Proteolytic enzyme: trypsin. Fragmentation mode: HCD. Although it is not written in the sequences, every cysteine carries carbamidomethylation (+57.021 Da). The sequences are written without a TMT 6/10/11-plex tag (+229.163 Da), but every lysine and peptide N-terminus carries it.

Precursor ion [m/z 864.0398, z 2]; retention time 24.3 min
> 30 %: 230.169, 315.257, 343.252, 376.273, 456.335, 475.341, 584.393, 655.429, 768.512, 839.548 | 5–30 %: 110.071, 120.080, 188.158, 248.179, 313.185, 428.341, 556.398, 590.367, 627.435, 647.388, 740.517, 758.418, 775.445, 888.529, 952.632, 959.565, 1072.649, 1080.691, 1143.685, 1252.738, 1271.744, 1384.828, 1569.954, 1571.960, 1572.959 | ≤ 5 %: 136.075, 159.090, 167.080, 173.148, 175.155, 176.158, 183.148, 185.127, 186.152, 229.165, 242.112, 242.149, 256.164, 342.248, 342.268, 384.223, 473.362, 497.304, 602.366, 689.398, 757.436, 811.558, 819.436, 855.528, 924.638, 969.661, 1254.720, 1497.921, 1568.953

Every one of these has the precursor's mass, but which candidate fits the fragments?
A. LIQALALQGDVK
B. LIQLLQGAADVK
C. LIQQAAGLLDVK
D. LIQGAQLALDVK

(A)

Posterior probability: 99%
Peak assignments: int. AL (185.127), cleaved tag (230.169), int. IQ (242.149), int. ALA (256.164), int. IQA (313.185), a1 (315.257), b1 (343.252), y1 (376.273), int. QALA (384.223), a2 (428.341), b2 (456.335), y2 (475.341), a3 (556.398), b3 (584.393), y3 (590.367), a4 (627.435), y4 (647.388), b4 (655.429), a5 (740.517), y5-H2O (757.436), y5-NH3 (758.418), b5 (768.512), y5 (775.445), a6 (811.558), b6 (839.548), p-NH3²⁺ (855.528), y6 (888.529), a7 (924.638), b7 (952.632), y7 (959.565), y8 (1072.649), b8 (1080.691), y9 (1143.685), b10 (1252.738), y10-NH3 (1254.720), y10 (1271.744), y11 (1384.828)